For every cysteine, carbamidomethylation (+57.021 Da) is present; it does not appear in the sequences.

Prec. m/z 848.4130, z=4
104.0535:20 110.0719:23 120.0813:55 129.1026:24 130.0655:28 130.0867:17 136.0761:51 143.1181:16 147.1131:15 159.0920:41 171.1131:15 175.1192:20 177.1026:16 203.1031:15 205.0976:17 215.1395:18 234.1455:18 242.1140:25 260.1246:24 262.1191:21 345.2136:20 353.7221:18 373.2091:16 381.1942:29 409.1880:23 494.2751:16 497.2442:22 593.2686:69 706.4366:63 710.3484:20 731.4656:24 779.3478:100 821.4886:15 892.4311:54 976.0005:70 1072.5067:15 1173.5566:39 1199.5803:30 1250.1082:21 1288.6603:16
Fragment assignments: 110.0719 imm H, 120.0813 imm F, 129.1026 y1-H2O, 130.0867 y1-NH3, 147.1131 y1, 159.0920 imm W, 215.1395 int LT, 497.2442 b8 2+, 593.2686 b5, 779.3478 b6, 892.4311 b7, 976.0005 y18 2+, 1199.5803 y23 2+, 1250.1082 y24 2+, 1288.6603 y12
Ranked matches:
  RSSFDWLTGSSTDPLVDHTSPSSDSLLFAHK (confidence 60%)

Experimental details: Taxonomy: Homo sapiens. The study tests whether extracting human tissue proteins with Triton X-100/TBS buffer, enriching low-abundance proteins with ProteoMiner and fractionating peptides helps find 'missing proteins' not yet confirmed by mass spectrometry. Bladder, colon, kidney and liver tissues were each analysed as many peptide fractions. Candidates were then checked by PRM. Precursors were fragmented using HCD.